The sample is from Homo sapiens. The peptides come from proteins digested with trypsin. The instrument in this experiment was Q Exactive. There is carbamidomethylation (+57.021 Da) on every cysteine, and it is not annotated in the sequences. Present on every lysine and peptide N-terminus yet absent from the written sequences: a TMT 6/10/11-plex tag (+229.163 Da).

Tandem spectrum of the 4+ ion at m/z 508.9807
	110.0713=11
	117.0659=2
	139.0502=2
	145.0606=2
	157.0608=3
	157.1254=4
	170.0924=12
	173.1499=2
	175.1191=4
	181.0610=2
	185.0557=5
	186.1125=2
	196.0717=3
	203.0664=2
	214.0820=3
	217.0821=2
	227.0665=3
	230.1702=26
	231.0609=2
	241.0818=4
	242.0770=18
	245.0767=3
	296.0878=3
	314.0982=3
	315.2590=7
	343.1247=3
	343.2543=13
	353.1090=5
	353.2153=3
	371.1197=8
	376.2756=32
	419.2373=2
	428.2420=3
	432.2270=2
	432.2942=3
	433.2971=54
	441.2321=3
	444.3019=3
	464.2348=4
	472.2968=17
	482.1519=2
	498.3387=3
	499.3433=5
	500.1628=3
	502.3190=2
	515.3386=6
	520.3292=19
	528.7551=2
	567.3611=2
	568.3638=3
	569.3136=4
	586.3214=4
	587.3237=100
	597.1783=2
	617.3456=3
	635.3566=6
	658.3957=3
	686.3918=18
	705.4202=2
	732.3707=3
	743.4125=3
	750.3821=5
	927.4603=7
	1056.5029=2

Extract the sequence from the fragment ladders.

For precursor m/z 508.9807 and charge 4+: neutral mass 2031.894 Da.

We read the y series from the C-terminus, starting from water plus a proton (19.018):
y1 376.2756: +357.2578 = K(+229.16)
y2 433.2971: +57.0215 = G
y3 520.3292: +87.0321 = S
y4 635.3566: +115.0274 = D
y5 750.3821: +115.0255 = D
Spacing between the final y ion and MH+: 1282.52 = an unassigned stretch

b ladder (N-terminus first), start = proton (1.007):
b1 343.2543: +342.2470 = L/I with the terminal +229.16
b2 472.2968: +129.0425 = E
b3 587.3237: +115.0269 = D
b4 686.3918: +99.0681 = V
b5 743.4125: +57.0207 = G

Across the two ladders, b 743.4125 to the complement of y 750.3821: 540.11 = an unassigned stretch

Reading, N- to C-terminus: LEDVG[540.11]DDSGK (unresolved stretches are given as masses). L is written for L/I.

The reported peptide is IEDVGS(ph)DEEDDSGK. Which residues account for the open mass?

540.11 = S(ph)DEE (calculated 540.110)
Calculated mass 2031.893 Da; observed 2031.894 Da.

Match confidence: 0.99
Explained peaks: b3 at 587.32; y2 at 433.30; y1 at 376.28; cleaved tag at 230.17; y3 at 520.33; b4 at 686.39; b2 at 472.30; b1 at 343.25; a1 at 315.26; b7-H3PO4 at 927.46; y4 at 635.36; internal-DS-H2O at 185.06; y5 at 750.38; b3-H2O at 569.31; internal-ED-H2O at 227.07; y4-H2O at 617.35; b5 at 743.41; a4 at 658.40; internal-ED at 245.08; y5-H2O at 732.37; a2 at 444.30; b8-H3PO4 at 1056.50; internal-DS at 203.07; internal-SG-CO at 117.07; internal-ED-CO at 217.08; y3-H2O at 502.32; internal-SG at 145.06; internal-DD at 231.06